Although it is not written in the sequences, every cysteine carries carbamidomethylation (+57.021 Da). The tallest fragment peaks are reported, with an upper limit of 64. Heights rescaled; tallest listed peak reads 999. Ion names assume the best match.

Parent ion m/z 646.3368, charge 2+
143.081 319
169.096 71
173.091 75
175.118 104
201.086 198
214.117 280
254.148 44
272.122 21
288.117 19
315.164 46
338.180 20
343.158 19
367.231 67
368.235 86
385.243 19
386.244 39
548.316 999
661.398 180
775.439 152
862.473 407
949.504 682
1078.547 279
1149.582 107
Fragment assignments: 143.081 (b(2)) | 173.091 (int AE-CO) | 175.118 (y(1)) | 201.086 (int AE) | 214.117 (b(3)) | 272.122 (int AAE) | 288.117 (int AES) | 315.164 (a(4)) | 338.180 (y(2)) | 343.158 (b(4)) | 548.316 (y(4)) | 661.398 (y(5)) | 775.439 (y(6)) | 862.473 (y(7)) | 949.504 (y(8)) | 1078.547 (y(9)) | 1149.582 (y(10))
Top candidate: AAAESSNLPLYR, confident
Matched intensity: 92%; Bond coverage: 9 of 11; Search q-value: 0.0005; Observed mass: 1290.659 Da; Order not shown by the fragments: P9-L10

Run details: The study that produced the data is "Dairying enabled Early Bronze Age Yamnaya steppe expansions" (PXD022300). Sample details: organism: Homo sapiens; material: dental calculus (ancient). Proteins were cut into peptides with trypsin. Mass spectrometer used: Q Exactive HF.